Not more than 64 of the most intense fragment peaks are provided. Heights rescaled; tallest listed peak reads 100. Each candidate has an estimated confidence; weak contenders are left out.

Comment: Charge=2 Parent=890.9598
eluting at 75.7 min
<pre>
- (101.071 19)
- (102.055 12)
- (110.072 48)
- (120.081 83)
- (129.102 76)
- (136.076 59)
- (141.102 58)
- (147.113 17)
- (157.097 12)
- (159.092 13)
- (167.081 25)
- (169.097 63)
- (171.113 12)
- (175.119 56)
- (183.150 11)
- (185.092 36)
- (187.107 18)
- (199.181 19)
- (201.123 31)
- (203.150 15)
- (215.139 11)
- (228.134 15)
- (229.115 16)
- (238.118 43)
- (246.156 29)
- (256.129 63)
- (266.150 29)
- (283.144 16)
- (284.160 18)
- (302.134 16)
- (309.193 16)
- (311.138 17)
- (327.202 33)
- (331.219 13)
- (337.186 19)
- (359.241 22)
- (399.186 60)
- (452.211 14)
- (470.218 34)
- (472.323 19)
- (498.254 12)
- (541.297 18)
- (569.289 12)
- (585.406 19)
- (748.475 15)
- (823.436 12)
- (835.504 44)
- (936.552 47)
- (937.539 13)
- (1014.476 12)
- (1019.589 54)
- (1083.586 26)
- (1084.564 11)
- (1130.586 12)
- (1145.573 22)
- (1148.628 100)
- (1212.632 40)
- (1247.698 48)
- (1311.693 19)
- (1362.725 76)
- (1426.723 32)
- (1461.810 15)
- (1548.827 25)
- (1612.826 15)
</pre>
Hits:
* APSVDVEM(ox)TSYLLLAR, probability 99%
Mods: oxidation on M8
Molecular formula: C78H129N19O26S
Mass error: -1.5 ppm
Intensity explained: 68%
Bond coverage: 14 of 15
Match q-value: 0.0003
Order not fixed by the main ion series: A1-P2
Ion assignments: 102.06 is immonium E | 136.08 is immonium Y | 141.10 is a2 | 157.10 is int. PS-CO | 167.08 is int. PS-H2O | 169.10 is b2 | 175.12 is y1 | 185.09 is int. PS | 187.11 is int. SV | 228.13 is a3 | 238.12 is b3-H2O | 246.16 is y2 | 256.13 is b3 | 266.15 is int. PSV-H2O | 284.16 is int. PSV | 302.13 is int. SVD | 337.19 is b4-H2O | 359.24 is y3 | 399.19 is int. PSVD | 452.21 is b5-H2O | 472.32 is y4 | 498.25 is int. PSVDV | 541.30 is a6 | 569.29 is b6 | 585.41 is y5 | 748.48 is y6 | 835.50 is y7 | 936.55 is y8 | 1019.59 is y9-CH4SO | 1083.59 is y9 | 1148.63 is y10-CH4SO | 1212.63 is y10 | 1247.70 is y11-CH4SO | 1311.69 is y11 | 1362.73 is y12-CH4SO | 1426.72 is y12 | 1548.83 is y14-CH4SO | 1612.83 is y14

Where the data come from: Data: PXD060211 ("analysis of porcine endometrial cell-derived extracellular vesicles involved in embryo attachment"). The sample material stems from Sus scrofa domesticus. The sample: strain: primary endometrial cells; material: extracellular vesicles from cell culture medium; medium: DMEM without fetal bovine serum. Digestion of the proteins employed trypsin. The peptides were measured on Q Exactive.